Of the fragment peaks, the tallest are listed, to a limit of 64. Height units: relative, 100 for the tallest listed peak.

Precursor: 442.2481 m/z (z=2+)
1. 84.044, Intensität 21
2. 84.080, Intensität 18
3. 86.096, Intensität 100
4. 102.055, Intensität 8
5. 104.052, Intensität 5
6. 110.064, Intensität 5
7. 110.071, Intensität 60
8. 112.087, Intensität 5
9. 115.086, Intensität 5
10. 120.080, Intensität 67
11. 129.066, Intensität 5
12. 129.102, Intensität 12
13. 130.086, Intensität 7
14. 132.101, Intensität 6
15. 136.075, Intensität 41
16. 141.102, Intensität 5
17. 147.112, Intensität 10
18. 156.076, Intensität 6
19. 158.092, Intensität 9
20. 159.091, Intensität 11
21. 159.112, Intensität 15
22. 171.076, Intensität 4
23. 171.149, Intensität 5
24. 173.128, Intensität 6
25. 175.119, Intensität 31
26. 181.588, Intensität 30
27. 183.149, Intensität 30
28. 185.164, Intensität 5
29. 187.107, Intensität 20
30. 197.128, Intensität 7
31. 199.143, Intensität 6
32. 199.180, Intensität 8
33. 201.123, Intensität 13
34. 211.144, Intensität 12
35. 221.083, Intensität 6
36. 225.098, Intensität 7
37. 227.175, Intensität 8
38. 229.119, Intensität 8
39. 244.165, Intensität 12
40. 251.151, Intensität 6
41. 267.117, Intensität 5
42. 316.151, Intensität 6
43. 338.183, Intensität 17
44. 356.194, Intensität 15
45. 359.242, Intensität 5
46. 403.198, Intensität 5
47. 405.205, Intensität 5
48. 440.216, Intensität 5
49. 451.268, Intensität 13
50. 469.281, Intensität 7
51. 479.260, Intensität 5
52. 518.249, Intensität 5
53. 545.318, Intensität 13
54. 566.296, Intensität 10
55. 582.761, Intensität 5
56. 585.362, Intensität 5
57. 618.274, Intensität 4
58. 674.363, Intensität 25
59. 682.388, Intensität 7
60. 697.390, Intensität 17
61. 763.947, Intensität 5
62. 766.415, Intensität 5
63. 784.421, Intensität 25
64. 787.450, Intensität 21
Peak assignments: 132.101 = y1 | 356.194 = y3 | 469.281 = y4 | 697.390 = y6 | 784.421 = y7 | 187.107 = b2 | 201.123 = y2-H2O | 338.183 = y3-H2O | 451.268 = y4-H2O | 766.415 = y7-H2O | 159.112 = a2 | 316.151 = SDI internal | 479.260 = DILH internal | 86.096 = imm. L/I | 110.071 = imm. H
Shortlist:
1. VSDILHSI	fair, 70%
2. VSDILHSL	speculative, 25%
I/L variants: identical fragment masses.

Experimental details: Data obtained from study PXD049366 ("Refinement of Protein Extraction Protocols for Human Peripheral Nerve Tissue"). The sample was obtained from Homo sapiens. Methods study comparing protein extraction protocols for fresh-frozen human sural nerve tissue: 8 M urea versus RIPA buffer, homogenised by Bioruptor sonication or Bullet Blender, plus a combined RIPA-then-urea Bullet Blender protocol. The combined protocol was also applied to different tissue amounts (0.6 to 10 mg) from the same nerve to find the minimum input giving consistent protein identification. Conditions of this sample: material: sural nerve tissue, fresh frozen; extract: RIPA buffer then 8 M urea, Bullet Blender; dose: 10000 µg tissue. Peptides were generated by digestion with trypsin. How were the spectra acquired? On Orbitrap Eclipse, using HCD.